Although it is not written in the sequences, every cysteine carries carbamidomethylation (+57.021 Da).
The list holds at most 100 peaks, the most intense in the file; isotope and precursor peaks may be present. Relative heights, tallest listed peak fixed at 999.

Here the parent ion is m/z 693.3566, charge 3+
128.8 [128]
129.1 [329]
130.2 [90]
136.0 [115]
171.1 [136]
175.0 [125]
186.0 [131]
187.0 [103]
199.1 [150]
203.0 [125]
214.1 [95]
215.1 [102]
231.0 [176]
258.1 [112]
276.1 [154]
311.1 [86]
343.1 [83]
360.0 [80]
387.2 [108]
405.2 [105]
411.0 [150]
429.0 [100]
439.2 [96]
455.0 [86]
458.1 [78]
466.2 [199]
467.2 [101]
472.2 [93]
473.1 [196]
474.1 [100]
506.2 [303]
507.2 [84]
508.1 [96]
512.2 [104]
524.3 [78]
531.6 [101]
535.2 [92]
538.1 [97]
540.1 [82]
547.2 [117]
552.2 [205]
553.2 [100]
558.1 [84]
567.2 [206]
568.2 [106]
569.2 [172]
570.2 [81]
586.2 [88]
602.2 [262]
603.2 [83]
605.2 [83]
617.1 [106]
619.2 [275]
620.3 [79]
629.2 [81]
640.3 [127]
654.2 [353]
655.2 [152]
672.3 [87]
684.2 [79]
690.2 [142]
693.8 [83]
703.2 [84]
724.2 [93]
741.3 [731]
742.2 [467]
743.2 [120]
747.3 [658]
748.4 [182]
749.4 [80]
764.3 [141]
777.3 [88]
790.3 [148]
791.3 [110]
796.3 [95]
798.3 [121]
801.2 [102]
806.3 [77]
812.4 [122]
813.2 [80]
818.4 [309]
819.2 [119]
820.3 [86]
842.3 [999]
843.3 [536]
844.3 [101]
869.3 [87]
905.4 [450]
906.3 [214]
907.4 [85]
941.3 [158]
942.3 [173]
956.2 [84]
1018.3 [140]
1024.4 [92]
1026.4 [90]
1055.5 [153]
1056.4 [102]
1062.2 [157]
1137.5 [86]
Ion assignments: 175.0 -> y1, 466.2 -> y4, 567.2 -> y5, 654.2 -> y6, 741.3 -> y7, 842.3 -> y8, 941.3 -> y9, 1055.5 -> y10, 439.2 -> b3, 552.2 -> b4, 512.2 -> b8++, 1137.5 -> b9, 724.2 -> y7-NH3, 535.2 -> b4-NH3, 777.3 -> b6-H2O, 747.3 -> b13-H2O++, 524.3 -> a4, 136.0 -> imm. Y, 553.2 -> b4 M+1, 655.2 -> y6 M+1, 843.3 -> y8 M+1, 1056.4 -> y10 M+1
Possible identities:
* KYFIKDEVNVTSSTGSFR (prob. 99%)
Monoisotopic mass: 2077.0480 Da
Explained intensity: 35%
Protein's organism: Trichodesmium erythraeum
Residues whose order the peaks leave open: K1-F3, K5-V8, G15-F17

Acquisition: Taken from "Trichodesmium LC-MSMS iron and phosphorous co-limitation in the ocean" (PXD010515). organism=Trichodesmium erythraeum IMS101. Sample conditions: strain: IMS101. The peptides result from digestion with trypsin. Note that the instrument was Orbitrap Fusion. Fragment m/z values are accurate only to about 0.5.